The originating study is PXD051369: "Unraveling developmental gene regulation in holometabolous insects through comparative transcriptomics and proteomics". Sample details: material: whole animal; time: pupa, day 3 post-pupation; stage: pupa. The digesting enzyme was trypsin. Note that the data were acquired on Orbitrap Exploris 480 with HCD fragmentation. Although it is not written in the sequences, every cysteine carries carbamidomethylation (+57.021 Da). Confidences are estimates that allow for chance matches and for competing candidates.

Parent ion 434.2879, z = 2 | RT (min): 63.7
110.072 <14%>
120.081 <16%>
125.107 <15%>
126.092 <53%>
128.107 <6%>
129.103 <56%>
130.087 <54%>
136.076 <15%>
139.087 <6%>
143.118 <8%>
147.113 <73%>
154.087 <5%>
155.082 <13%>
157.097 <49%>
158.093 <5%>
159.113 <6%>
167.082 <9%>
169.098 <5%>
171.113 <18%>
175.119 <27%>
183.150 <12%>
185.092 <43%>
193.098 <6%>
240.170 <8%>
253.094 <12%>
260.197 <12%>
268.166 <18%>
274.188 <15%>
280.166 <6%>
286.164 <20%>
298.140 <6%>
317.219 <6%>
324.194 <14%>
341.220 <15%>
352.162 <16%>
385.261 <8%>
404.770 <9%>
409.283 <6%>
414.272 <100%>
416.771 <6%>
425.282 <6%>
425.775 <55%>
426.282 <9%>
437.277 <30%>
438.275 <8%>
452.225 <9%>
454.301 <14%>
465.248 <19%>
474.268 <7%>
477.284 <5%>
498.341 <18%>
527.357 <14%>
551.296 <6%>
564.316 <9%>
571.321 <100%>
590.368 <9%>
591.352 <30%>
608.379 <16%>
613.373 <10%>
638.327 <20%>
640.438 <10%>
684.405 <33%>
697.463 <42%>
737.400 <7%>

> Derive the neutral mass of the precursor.
866.561 Da, obtained as 2 × (m/z − 1.00728).

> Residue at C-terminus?
Lysine (K).

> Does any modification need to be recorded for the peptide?
No, none to report.

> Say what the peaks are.
129.103 is y1-H2O; 130.087 is y1-NH3; 147.113 is y1; 260.197 is y2; 268.166 is internal IPG; 317.219 is y3; 324.194 is b3-NH3; 341.220 is b3; 414.272 is y4; 425.282 is precursor-H2O^2+; 425.775 is precursor-NH3^2+; 437.277 is b4-NH3; 438.275 is internal NIIP; 454.301 is b4; 527.357 is y5; 590.368 is b6-H2O; 591.352 is b6-NH3; 608.379 is b6; 640.438 is y6

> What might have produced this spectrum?
LNIIPGIK
Reliability: high, 99%
Further peaks fit a co-eluting peptide: HDVIVVSVNYR, 3+, precursor 434.24. Ions: 175.119 is y1; 253.094 is b2; 352.162 is b3; 452.225 is y3; 465.248 is b4; 551.296 is y4; 564.316 is b5; 638.327 is y5; 737.400 is y6